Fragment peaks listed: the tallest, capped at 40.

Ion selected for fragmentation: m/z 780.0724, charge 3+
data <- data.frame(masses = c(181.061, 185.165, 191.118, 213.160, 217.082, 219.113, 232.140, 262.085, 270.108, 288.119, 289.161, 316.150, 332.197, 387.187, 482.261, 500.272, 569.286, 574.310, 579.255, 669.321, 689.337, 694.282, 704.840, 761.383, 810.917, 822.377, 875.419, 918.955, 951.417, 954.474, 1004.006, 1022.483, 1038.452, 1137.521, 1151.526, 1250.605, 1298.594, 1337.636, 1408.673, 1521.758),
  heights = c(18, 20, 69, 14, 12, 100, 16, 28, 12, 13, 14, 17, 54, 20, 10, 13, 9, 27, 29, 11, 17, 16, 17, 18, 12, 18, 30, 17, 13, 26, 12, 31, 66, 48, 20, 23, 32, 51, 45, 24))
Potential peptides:
#1 AFLVASEVLASLVSEKDMSEGR | very strong, 99%
Mods: none
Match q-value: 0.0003
Neutral mass: 2337.195 Da
Stretches of unproven order: A1-F2, S6-E7, M18-E20, G21-R22
Peaks accounted for:
internal LV-CO	185.17
a2	191.12
internal LV	213.16
internal SE	217.08
b2	219.11
y2	232.14
internal ASE-H2O	270.11
internal ASE	288.12
internal SEV	316.15
b3	332.20
internal VASE	387.19
y5	579.26
y12²⁺	669.32
y6	694.28
y13²⁺	704.84
y14²⁺	761.38
y15²⁺	810.92
y7	822.38
y17²⁺	918.96
y8	951.42
y18²⁺	954.47
y19²⁺	1004.01
y9	1038.45
y10	1137.52
y11	1250.61
y12	1337.64
y13	1408.67
y14	1521.76
Probable second peptide in the scan: NM(+15.99)FEFWDWVGGR/2 at m/z 780.34, with b2 262.09, y3 289.16, y5 574.31, y6 689.34, y7 875.42, y8 1022.48, y9 1151.53, y10 1298.59

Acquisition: In terms of species, the sample is from Trichuris suis. The protein sample was treated with trypsin for digestion. MS instrument: Q Exactive.